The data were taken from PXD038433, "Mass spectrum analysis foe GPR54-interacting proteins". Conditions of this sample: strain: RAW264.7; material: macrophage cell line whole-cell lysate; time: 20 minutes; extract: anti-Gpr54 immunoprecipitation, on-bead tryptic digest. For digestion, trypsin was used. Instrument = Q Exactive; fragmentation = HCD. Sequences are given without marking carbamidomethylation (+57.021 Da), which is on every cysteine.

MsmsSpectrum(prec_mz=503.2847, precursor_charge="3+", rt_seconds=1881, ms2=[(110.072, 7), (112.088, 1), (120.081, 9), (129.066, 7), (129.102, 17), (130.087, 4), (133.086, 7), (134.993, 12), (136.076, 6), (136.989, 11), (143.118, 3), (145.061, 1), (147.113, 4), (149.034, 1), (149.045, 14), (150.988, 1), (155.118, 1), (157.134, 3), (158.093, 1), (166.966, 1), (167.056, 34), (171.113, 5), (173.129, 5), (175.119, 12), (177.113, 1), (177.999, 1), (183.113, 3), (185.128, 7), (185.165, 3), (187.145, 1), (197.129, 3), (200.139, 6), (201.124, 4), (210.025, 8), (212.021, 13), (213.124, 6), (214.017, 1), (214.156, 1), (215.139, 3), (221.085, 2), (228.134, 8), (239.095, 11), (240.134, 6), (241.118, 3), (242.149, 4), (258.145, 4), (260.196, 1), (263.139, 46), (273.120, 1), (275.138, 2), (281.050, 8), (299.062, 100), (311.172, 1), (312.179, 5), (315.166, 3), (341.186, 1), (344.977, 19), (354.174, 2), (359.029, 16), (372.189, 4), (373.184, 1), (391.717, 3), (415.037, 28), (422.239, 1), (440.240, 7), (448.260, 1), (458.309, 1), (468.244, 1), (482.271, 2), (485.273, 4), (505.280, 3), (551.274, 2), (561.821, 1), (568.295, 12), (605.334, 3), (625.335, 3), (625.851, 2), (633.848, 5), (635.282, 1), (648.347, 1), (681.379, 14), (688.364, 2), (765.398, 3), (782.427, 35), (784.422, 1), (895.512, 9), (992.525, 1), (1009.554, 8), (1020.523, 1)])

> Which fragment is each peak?
y1: 175.119
y2: 312.179
y3: 440.240
y4: 568.295
y5: 681.379
y6: 782.427
y6++: 391.717
y7: 895.512
y7++: 448.260
y8: 1009.554
y8++: 505.280
y9++: 561.821
y10++: 605.334
y11++: 633.848
b2: 129.066
b3: 242.149
y1-NH3: 158.093
y4-NH3: 551.274
y6-NH3: 765.398
y8-NH3: 992.525
y11-NH3++: 625.335
a3: 214.156
internal LGS-H2O: 240.134
internal LGS: 258.145
internal SLN: 315.166
internal GSLN: 372.189
imm. H: 110.072
imm. R-NH3: 112.088

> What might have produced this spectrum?
GALGSLNITLQQHR [99%]